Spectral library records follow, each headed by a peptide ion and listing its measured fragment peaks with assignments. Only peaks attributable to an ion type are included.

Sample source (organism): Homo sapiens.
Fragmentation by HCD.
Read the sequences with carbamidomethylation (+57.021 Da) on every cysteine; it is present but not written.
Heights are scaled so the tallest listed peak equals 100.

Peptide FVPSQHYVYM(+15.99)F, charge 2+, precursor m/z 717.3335
BEGIN PEAKS
110.072;3.5 <immonium H>,
120.081;91.4 <immonium F>,
136.076;19.2 <immonium Y>,
166.087;8.9 <y1>,
219.150;100.0 <a2>,
247.145;18.8 <b2>,
249.124;19.8 <y2-CH4SO>,
295.112;4.1 <y2-H2O>,
295.142;6.1 <int PSQ-H2O>,
313.122;31.9 <y2>,
313.153;4.5 <int PSQ>,
400.199;5.8 <int HYV>,
412.189;7.3 <y3-CH4SO>,
450.211;22.2 <int PSQH>,
476.186;17.3 <y3>,
562.267;38.7 <y9-CH4SO++>,
594.265;20.2 <y9++>,
613.274;49.1 <int PSQHY>,
712.343;62.7 <int PSQHYV>,
738.321;3.5 <y5>,
1090.472;3.6 <y8>,
1123.528;13.6 <y9-CH4SO>,
1187.523;26.5 <y9>
END PEAKS
Conf.: high

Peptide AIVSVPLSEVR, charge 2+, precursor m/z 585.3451
BEGIN PEAKS
157.133;22.6 <a2>,
185.128;26.6 <b2>,
187.107;2.7 <int VS>,
274.186;5.9 <y2>,
284.195;6.4 <b3>,
350.701;6.8 <y6++>,
353.216;25.1 <b4-H2O>,
371.227;4.5 <b4>,
400.233;1.5 <y7++>,
427.217;1.4 <int PLSE>,
452.284;5.5 <b5-H2O>,
490.259;3.1 <y4>,
526.288;1.1 <int PLSEV>,
603.342;2.5 <y5>,
682.385;1.3 <y6-H2O>,
683.371;3.2 <y6-NH3>,
700.395;100.0 <y6>,
799.463;7.0 <y7>,
886.494;32.8 <y8>,
985.562;21.5 <y9>
END PEAKS
Conf.: high

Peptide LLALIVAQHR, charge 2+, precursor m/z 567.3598
BEGIN PEAKS
175.120;7.7 <y1>,
199.181;63.7 <a2>,
227.176;58.3 <b2>,
298.213;67.4 <b3>,
312.177;9.0 <y2>,
411.300;16.4 <b4>,
511.274;52.9 <y4>,
610.343;100.0 <y5>,
723.428;76.4 <y6>,
836.510;35.2 <y7>,
907.554;79.1 <y8>
END PEAKS
Conf.: high